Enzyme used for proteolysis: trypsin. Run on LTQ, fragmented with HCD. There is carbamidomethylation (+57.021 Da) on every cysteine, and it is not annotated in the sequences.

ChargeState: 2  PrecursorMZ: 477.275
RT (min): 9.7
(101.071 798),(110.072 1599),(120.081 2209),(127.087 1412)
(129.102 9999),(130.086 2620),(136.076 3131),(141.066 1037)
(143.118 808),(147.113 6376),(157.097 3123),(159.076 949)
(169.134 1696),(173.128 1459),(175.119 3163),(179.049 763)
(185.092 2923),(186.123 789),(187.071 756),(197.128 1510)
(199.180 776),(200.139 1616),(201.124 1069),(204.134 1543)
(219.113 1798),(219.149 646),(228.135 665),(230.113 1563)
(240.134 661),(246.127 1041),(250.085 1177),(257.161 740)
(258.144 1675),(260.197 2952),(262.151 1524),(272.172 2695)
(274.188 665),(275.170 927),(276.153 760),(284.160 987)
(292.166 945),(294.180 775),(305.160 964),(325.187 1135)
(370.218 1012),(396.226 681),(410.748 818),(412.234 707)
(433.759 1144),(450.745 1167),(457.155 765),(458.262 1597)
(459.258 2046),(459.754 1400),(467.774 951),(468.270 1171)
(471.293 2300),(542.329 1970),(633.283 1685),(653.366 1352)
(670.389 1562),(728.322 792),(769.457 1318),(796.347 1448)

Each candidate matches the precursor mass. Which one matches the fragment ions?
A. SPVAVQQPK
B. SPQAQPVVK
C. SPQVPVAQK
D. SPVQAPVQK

Answer: D (SPVQAPVQK).

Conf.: almost certain, 99%
Annotation:
| m/z | ion |
|---|---|
| 101.071 | imm Q |
| 129.102 | y1-H2O |
| 130.086 | y1-NH3 |
| 147.113 | y1 |
| 157.097 | a2 |
| 185.092 | b2 |
| 257.161 | y2-H2O |
| 258.144 | y2-NH3 |
| 275.170 | y2 |
| 284.160 | b3 |
| 325.187 | internal PVQ |
| 396.226 | internal PVQA |
| 433.759 | y8++ |
| 468.270 | precursor-H2O++ |
| 471.293 | y4 |
| 542.329 | y5 |
| 653.366 | y6-NH3 |
| 670.389 | y6 |
| 769.457 | y7 |